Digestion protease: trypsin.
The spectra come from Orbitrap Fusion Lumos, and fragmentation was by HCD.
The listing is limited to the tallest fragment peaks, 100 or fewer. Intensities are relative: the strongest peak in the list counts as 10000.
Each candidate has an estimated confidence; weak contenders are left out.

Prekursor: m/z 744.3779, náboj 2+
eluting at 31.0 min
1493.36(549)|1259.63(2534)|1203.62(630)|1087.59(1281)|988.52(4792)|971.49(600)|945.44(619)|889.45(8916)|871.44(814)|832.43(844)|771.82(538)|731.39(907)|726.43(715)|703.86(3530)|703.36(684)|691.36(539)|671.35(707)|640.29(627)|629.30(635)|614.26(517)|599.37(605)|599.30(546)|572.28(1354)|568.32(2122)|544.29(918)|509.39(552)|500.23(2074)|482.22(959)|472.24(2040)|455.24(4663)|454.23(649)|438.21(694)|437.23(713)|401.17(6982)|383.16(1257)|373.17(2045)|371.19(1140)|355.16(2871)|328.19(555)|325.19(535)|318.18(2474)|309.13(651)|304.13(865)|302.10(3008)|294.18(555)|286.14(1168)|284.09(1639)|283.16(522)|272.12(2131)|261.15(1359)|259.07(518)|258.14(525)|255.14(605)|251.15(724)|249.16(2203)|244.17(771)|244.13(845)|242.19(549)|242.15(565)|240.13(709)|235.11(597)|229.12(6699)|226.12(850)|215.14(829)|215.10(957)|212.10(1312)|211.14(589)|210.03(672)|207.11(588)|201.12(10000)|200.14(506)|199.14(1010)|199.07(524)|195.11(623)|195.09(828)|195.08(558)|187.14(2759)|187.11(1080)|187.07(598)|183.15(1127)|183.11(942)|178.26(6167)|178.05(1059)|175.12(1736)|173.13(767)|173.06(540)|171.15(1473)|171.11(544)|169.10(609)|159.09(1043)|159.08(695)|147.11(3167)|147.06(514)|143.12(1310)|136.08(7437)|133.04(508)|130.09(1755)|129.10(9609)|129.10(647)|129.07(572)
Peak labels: a2 at 201.12 | y1-H2O at 129.10 | y8 at 889.45 | Imm-Y at 136.08 | b4 at 401.17 | b2 at 229.12 | y9 at 988.52 | y4 at 455.24 | y1 at 147.11 | int(EGD) at 302.10 | y12 at 1259.63 | y3 at 318.18 | int(GDV) at 272.12 | y5 at 568.32 | b5 at 500.23 | a4 at 373.17 | a5 at 472.24 | y1-NH3 at 130.09 | int(EGD-H2O) at 284.09 | int(VV-CO) at 171.15 | y2 at 261.15 | y10 at 1087.59 | b4-H2O at 383.16 | b3 at 286.14 | int(GDVV) at 371.19 | int(DV-CO) at 187.11 | int(VV) at 199.14 | b5-H2O at 482.22 | int(DV) at 215.10 | y6 at 731.39 | y2-NH3 at 244.13 | y7 at 832.43 | int(HG) at 195.09 | y8-H2O at 871.44 | int(LH) at 251.15 | y4-H2O at 437.23 | int(GT) at 159.08 | y4-NH3 at 438.21 | int(HGN) at 309.13 | y9-NH3 at 971.49 | int(EG) at 187.07 | b6 at 599.30 | int(GD) at 173.06 | a3 at 258.14
First choice: VEGDVVGTYLHGNK, 99%
Elemental formula: C65H102N18O22; Monoisotopic mass: 1486.7416 Da; Share of listed intensity explained: 66%; Order taken from the database: V1-E2